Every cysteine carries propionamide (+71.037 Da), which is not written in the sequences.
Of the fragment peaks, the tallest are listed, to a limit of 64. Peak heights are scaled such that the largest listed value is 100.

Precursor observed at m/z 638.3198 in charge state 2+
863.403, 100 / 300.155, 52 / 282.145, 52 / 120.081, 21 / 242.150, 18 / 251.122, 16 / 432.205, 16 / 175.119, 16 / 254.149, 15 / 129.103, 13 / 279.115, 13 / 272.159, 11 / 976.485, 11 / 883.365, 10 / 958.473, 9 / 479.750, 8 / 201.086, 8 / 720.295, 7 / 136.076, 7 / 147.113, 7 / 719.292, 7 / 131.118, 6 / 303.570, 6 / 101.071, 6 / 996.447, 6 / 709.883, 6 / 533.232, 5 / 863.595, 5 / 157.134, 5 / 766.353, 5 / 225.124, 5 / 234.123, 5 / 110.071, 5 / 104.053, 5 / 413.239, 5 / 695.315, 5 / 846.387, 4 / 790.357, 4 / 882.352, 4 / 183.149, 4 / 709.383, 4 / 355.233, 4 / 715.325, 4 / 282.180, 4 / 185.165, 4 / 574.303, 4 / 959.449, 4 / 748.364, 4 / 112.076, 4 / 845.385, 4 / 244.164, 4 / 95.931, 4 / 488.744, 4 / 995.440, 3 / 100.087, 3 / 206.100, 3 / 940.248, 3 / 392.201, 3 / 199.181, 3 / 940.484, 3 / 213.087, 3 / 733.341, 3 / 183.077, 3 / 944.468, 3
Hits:
1. (ac)-ASVLPASNTSMR (99%)
Formula: C52H90N16O19S
Calculated mass: 1274.6289 Da
Intensity explained: 52%
Organism: Bos taurus
Order not shown by the fragments: A1-S2, S7-M11
Peaks accounted for:
863.403, 100 y(8) / 300.155, 52 b(3) / 282.145, 52 b(3)-H2O / 120.081, 21 ? / 242.150, 18 ? / 251.122, 16 ? / 432.205, 16 y(8)++ / 175.119, 16 y(1) / 254.149, 15 ? / 129.103, 13 ? / 279.115, 13 ? / 272.159, 11 a(3) / 976.485, 11 y(9) / 883.365, 10 ? / 958.473, 9 y(9)-H2O / 479.750, 8 ? / 201.086, 8 b(2) / 720.295, 7 ? / 136.076, 7 ? / 147.113, 7 ? / 719.292, 7 ? / 131.118, 6 ? / 303.570, 6 ? / 101.071, 6 ? / 996.447, 6 ? / 709.883, 6 ? / 533.232, 5 ? / 863.595, 5 ? / 157.134, 5 ? / 766.353, 5 y(7) / 225.124, 5 ? / 234.123, 5 ? / 110.071, 5 ? / 104.053, 5 immonium M / 413.239, 5 b(4) / 695.315, 5 y(6) / 846.387, 4 ? / 790.357, 4 ? / 882.352, 4 ? / 183.149, 4 ? / 709.383, 4 ? / 355.233, 4 ? / 715.325, 4 ? / 282.180, 4 LPA internal / 185.165, 4 ? / 574.303, 4 ? / 959.449, 4 ? / 748.364, 4 ? / 112.076, 4 ? / 845.385, 4 y(8)-H2O / 244.164, 4 ? / 95.931, 4 ? / 488.744, 4 y(9)++ / 995.440, 3 ? / 100.087, 3 ? / 206.100, 3 ? / 940.248, 3 ? / 392.201, 3 ? / 199.181, 3 ? / 940.484, 3 ? / 213.087, 3 ? / 733.341, 3 ? / 183.077, 3 b(2)-H2O / 944.468, 3 ?

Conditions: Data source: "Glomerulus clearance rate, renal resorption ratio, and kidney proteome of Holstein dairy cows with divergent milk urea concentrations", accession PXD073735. Sample species: Bos taurus. Sample conditions: strain: German Holstein; material: kidney cortex and medulla; medium: total mixed ration, 15% crude protein. Protein cleavage by trypsin. Data were collected on Q Exactive HF.